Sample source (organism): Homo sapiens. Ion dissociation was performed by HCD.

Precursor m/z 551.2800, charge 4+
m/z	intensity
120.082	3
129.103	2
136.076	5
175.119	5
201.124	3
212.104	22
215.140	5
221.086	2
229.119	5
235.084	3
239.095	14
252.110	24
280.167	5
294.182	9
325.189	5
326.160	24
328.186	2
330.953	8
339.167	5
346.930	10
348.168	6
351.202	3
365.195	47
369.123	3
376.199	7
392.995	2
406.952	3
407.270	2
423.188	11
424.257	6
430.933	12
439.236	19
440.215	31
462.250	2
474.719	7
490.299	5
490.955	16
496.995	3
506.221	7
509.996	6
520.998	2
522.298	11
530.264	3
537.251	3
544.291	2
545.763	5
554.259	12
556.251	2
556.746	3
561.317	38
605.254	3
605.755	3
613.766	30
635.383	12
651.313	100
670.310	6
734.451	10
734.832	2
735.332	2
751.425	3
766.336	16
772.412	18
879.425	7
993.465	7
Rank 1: FFTRNHLPVPNLDPDTYR
Certainty: fairly confident
Modifications: none | Precursor mass error: -4.9 ppm | Explained intensity: 45% | Bonds covered: 8 of 17 | From protein: Sulfite oxidase, mitochondrial (SUOX, P51687) | Species: Homo sapiens | Order not shown by the fragments: F1-V9, T16-Y17
Explained peaks:
ion	m/z
y5	651.313
internal-NHL	365.195
y7++	440.215
y5++	326.160
y3	439.236
y6	766.336
y4	554.259
y8	993.465
y7	879.425
internal-VPNL	424.257
y1	175.119
immonium Y	136.076
y9++	545.763
internal-PNL	325.189
immonium F	120.082
y9-NH3++	537.251
internal-NHLP	462.250
Probably co-isolated: NTHATTHNAYDLEVIDIFK, charge 4, m/z 551.28; its peaks: y2 294.182, y3 407.270, y4 522.298, y5 635.383, y6 734.451